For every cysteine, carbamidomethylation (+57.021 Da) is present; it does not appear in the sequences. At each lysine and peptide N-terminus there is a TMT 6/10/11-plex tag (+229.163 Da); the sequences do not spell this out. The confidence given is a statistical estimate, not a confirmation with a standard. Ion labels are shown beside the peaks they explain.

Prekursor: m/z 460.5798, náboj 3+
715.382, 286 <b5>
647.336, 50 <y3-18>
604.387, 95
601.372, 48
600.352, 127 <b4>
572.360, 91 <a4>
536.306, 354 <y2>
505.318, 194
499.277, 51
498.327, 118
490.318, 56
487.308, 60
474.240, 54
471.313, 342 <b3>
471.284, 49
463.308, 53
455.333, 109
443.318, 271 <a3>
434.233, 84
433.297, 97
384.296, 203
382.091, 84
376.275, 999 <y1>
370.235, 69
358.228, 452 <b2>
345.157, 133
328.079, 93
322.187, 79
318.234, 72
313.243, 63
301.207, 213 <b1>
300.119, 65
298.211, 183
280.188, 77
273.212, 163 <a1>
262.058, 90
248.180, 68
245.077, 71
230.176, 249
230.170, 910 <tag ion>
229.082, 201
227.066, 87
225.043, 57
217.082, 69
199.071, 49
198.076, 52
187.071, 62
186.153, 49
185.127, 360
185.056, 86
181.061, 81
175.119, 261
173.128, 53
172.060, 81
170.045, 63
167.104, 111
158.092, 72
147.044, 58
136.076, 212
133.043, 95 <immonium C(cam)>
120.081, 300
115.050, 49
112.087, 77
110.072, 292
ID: AGLEDECK
ID confidence: 0.99
Mods: only the fixed ones
Chemical formula: C52[13C]8H100N12[15N]2O20S
Explained intensity: 44%
Precursor neutral mass: 1378.718 Da

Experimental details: Source species: Homo sapiens. Sample conditions: run type: fraction series; material: cells; fraction: 1. The proteins underwent trypsin digestion. Instrument: Q Exactive HF, HCD.